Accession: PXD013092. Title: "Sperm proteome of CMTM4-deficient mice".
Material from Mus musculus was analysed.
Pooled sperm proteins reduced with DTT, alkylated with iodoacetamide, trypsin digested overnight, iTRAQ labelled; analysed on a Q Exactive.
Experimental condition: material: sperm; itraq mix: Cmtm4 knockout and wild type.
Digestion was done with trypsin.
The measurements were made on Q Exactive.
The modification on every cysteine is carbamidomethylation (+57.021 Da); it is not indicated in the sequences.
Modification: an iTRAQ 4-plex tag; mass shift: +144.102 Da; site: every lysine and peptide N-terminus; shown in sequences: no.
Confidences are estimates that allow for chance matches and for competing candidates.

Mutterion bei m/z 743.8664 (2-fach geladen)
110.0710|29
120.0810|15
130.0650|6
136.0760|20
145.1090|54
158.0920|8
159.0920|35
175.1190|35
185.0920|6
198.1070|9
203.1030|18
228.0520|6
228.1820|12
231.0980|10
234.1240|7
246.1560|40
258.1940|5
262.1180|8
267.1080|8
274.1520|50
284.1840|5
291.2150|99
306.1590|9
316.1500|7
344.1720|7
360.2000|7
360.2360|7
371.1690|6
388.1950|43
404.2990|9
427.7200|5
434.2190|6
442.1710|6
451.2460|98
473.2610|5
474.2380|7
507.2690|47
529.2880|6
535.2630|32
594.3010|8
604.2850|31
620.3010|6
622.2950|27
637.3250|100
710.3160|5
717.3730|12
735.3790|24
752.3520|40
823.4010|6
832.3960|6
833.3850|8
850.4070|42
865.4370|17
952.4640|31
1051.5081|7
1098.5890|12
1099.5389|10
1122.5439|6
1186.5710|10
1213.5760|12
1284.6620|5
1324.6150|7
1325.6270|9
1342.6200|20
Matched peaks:
- y1 +K, 291.2150
- y2 +C, 451.2460
- y3 +W, 637.3250
- y4 +D, 752.3520
- y5 +L, 865.4370
- y6 +S, 952.4640
- y7 +F, 1099.5389
- y8 +N, 1213.5760
- b1 +E, 274.1520
- b2 +N, 388.1950
- b3 +F, 535.2630
- b4 +S, 622.2950
- b5 +L, 735.3790
- b6 +D, 850.4070
- y2-NH3, 434.2190
- y3-NH3, 620.3010
- b2-NH3, 371.1690
- b4-H2O, 604.2850
- b5-H2O, 717.3730
- b6-H2O, 832.3960
- b6-NH3, 833.3850
- a1, 246.1560
- a2, 360.2000
- a3, 507.2690
- a4, 594.3010
- int NF-CO, 234.1240
- int NF, 262.1180
- int SLD, 316.1500
- imm F, 120.0810
- imm W, 159.0920
- whole tag, 145.1090
ID: ENFSLDWCK
Assignment confidence: 99%
Modified residues: only the fixed ones | Molecular formula: C61[13C]6H99N15[15N]2O19S | Intensity explained: 74% | Source protein: Thymidylate kinase (Dtymk, P97930) | Observed mass: 1485.718 Da | Order not shown by the fragments: none